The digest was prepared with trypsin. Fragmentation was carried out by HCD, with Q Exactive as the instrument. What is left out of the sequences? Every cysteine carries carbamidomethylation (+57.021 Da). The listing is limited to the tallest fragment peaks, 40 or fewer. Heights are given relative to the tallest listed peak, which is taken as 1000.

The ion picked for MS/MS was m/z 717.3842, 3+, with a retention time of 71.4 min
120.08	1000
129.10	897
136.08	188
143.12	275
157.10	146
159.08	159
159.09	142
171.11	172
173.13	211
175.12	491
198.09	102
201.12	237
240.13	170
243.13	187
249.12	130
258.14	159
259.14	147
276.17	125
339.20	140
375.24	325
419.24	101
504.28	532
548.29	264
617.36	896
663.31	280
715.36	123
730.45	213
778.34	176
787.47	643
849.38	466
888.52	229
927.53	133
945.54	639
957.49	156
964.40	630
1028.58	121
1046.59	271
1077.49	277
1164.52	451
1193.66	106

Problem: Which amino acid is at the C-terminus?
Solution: R, arginine.

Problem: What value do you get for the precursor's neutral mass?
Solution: That works out to 2149.131 Da: (m/z − 1.00728) × 3.

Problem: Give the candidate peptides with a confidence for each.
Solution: IKEEGTGLEFTGTGIIEVTR (near certain, 98%)

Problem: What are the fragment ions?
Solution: 175.12: y1, 276.17: y2, 375.24: y3, 504.28: y4, 617.36: y5, 730.45: y6, 787.47: y7, 888.52: y8, 945.54: y9, 1046.59: y10, 1193.66: y11, 715.36: b7, 957.49: b9, 259.14: y2-NH3, 927.53: y9-H2O, 1028.58: y10-H2O, 143.12: GL-CO internal, 159.08: GT internal, 171.11: GL internal, 173.13: VT-CO internal, 201.12: VT internal, 240.13: KE-H2O internal, 243.13: LE internal, 249.12: FT internal, 258.14: KE internal, 120.08: imm(F)